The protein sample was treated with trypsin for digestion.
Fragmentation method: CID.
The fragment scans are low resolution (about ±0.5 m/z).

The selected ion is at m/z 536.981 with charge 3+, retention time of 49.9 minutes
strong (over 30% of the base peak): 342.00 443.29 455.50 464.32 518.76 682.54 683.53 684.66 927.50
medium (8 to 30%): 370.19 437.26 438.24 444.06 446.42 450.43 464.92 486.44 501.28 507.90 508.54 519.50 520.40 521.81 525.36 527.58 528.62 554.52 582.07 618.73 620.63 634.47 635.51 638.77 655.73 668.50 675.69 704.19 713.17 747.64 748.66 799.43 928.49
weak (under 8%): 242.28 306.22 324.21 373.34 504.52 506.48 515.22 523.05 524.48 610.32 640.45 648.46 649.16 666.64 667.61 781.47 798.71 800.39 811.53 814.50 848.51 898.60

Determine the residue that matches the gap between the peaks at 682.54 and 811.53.
The separation is 128.99, consistent with glutamate (E) at residue mass 129.04.

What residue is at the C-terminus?
The residue is lysine (K).

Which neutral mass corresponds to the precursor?
Neutral mass: 1607.921 Da; formula: (m/z − 1.00728) × 3.

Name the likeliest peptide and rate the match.
LKQPDESEPVLLLK
Estimated probability: 99%

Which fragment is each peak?
373.34: y3
486.44: y4
682.54: y6
811.53: y7
898.60: y8
620.63: y11++
748.66: y13++
370.19: b3
927.50: b8
464.32: b8++
618.73: b11++
455.50: b8-H2O++
342.00: y6++ or a3
675.69: b12++ or y12-H2O++
683.53: y6 isotope
928.49: b8 isotope

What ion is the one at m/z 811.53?
At m/z 811.53 the ion is y7, which denotes the last 7 residues (EPVLLLK), charge 1+.

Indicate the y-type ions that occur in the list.
y3, y4, y6, y7, y8, y11 and y13.

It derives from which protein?
Dynein axonemal heavy chain 7 (CGI_10010858, K1PBH3), residues 1559 to 1572 (other genes whose proteins hold it: 1).